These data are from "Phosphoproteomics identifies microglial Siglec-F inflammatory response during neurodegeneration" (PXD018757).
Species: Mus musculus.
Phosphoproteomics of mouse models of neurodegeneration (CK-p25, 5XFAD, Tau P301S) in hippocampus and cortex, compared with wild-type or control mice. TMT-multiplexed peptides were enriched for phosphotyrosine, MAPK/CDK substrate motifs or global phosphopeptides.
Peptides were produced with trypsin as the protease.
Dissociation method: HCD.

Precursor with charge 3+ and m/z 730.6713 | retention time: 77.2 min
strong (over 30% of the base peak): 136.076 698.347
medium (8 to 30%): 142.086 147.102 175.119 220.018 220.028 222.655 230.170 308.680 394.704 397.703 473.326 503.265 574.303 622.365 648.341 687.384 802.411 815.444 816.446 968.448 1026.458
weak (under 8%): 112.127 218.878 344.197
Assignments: y1 = 175.119 | y3(2+) = 222.655 | y5(2+) = 308.680 | y7(2+) = 394.704 | b3 = 503.265 | b4 = 574.303 | b5 = 687.384 | b7 = 815.444 | Imm-Y = 136.076 | tag ion = 230.170
Top candidate: [TMT6plex]-SADALAGYAAS[Phospho]DGDGDRLR, 60%; alternatively [TMT6plex]-SADALAGY[Phospho]AASDGDGDRLR, 30%
The peaks do not settle the modification site.
Protein match: Brain-enriched guanylate kinase-associated protein (Begain, Q68EF6); Location: 514-532; Protein's organism: Mus musculus; Observed mass: 2188.992 Da